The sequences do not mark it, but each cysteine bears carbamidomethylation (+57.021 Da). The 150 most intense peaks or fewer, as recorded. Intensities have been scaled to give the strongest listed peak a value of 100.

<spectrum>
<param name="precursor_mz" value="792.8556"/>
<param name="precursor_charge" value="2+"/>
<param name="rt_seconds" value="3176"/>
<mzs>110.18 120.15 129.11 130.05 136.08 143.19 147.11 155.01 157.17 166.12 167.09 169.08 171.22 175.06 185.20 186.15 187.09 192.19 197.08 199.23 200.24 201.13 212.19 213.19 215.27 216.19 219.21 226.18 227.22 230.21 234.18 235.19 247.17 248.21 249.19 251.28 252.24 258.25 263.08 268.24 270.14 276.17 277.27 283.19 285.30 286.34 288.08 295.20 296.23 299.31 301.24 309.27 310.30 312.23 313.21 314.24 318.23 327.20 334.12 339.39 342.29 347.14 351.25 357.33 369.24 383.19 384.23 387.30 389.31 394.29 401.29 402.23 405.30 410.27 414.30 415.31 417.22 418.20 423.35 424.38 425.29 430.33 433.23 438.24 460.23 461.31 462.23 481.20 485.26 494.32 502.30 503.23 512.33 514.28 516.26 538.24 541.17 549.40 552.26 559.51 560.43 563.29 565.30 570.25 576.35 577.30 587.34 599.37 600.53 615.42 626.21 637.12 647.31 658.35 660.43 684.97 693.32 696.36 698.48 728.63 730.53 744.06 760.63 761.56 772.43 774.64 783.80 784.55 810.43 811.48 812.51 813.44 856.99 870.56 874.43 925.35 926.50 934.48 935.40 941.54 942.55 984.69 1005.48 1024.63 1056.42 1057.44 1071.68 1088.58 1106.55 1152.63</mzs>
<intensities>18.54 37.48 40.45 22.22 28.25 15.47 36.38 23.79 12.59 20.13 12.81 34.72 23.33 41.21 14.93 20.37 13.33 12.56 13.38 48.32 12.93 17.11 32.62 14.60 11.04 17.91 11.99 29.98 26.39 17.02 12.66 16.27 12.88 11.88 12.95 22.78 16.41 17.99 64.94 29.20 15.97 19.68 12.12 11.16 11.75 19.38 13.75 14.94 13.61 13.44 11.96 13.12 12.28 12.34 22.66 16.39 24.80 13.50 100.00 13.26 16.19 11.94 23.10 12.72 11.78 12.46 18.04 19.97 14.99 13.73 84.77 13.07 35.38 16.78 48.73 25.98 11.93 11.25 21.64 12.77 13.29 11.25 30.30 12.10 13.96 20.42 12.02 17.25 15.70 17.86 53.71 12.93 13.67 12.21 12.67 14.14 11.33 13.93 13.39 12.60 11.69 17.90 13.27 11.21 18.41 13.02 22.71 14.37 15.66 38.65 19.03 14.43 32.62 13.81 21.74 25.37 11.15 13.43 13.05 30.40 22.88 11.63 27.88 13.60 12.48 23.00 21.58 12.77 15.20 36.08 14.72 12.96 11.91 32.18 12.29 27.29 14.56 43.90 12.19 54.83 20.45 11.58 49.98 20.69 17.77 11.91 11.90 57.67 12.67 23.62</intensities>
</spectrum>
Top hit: FDAVM(+15.99)AGM(+15.99)DITPER (confidence 99%)
Mods: oxidation on M5 and oxidation on M8
Formula: C66H105N17O24S2
Measured neutral mass: 1583.697 Da
Order taken from the database: F1-D2, G7-D9, P12-E13
Peak labels:
y1: 175.06
y3: 401.29
y4: 502.30
y5: 615.42
y8: 934.48
y9: 1005.48
b2: 263.08
b3: 334.12
b4: 433.23
y1-H2O: 157.17
y3-H2O: 383.19
y3-NH3: 384.23
y4-NH3: 485.26
a2: 235.19
a5: 552.26
precursor-H2O^2: 783.80
y3 iso1: 402.23
y4 iso1: 503.23
y8 iso1: 935.40

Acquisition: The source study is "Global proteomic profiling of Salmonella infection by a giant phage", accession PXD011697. Origin (species): Salmonella phage SPN3US. The sample: material: cells; medium: M9CA medium with glucose. The peptides come from proteins digested with trypsin. Spectra from Orbitrap Fusion Lumos. Low-resolution MS/MS; allow 0.5 m/z on fragment masses.